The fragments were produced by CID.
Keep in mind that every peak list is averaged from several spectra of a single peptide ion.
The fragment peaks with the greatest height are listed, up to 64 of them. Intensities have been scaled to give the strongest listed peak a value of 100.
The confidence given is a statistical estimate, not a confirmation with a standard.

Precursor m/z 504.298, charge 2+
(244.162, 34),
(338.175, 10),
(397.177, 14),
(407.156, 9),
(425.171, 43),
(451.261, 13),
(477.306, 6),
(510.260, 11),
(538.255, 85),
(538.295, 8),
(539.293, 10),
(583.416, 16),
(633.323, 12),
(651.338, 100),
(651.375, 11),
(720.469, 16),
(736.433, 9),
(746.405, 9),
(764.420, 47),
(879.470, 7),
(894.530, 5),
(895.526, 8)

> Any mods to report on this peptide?
Yes, the following: acetylation on the N-terminus.

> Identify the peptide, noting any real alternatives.
[+42.0106]-ASSHIILPK
ID confidence: confident, 99%
Alternatives: none

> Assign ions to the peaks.
244.162 y2, 583.416 y5, 720.469 y6, 894.530 y8, 425.171 b4, 538.255 b5, 651.338 b6, 764.420 b7, 633.323 b6-H2O, 746.405 b7-H2O, 397.177 a4, 510.260 a5, 736.433 a7, 338.175 int. SHI, 451.261 int. SHII, 477.306 int. HIIL

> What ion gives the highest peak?
Identity of m/z 651.338: b6 - the first 6 residues (ASSHII), charge 1+.

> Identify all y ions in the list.
y2, y5, y6 and y8.

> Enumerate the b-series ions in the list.
b4, b5, b6 and b7.